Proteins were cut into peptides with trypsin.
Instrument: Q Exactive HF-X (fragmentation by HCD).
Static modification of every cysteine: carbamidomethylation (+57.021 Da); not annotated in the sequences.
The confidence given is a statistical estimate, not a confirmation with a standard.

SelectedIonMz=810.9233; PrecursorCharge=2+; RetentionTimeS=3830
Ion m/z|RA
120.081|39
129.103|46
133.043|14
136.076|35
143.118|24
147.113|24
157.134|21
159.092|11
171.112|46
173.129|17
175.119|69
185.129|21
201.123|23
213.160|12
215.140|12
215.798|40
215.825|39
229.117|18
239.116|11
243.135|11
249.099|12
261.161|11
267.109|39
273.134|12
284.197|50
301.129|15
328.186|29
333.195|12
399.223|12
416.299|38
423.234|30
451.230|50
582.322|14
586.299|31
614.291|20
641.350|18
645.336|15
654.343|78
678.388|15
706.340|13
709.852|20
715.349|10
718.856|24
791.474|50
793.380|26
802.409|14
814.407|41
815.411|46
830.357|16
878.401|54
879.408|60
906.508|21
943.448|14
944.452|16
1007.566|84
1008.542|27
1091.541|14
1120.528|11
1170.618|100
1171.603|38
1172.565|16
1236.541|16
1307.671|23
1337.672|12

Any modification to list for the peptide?
No modifications to list.

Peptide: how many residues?
The peptide has 13 residues.

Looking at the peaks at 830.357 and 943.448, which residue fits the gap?
The gap is 113.091, which matches leucine or isoleucine (L/I), residue mass 113.084.

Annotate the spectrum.
y1 (175.119) | y3 (416.299) | y5 (678.388) | y6 (791.474) | y7 (906.508) | y8 (1007.566) | y9 (1170.618) | y10 (1307.671) | y10^2+ (654.343) | y11^2+ (718.856) | b2 (185.129) | b4 (451.230) | b5 (614.291) | b6 (715.349) | b7 (830.357) | b8 (943.448) | y10-18^2+ (645.336) | y11-18^2+ (709.852) | a2 (157.134) | a4 (423.234) | a5 (586.299) | parent-17^2+ (802.409) | int(DI-28) (201.123) | int(LE-28) (215.140) | int(DI) (229.117) | int(EH-28) (239.116) | int(LE) (243.135) | int(EH-18) (249.099) | int(IF) (261.161) | int(EH) (267.109) | int(HY-28) (273.134) | int(HY) (301.129) | Imm-F (120.081) | Imm-Y (136.076) | b8 M+1 (944.452)

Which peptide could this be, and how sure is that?
#1 ALEHYTDIFDIKR - 0.99

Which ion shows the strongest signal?
At m/z 1170.618: y9, corresponding to the last 9 residues (YTDIFDIKR), charge 1+.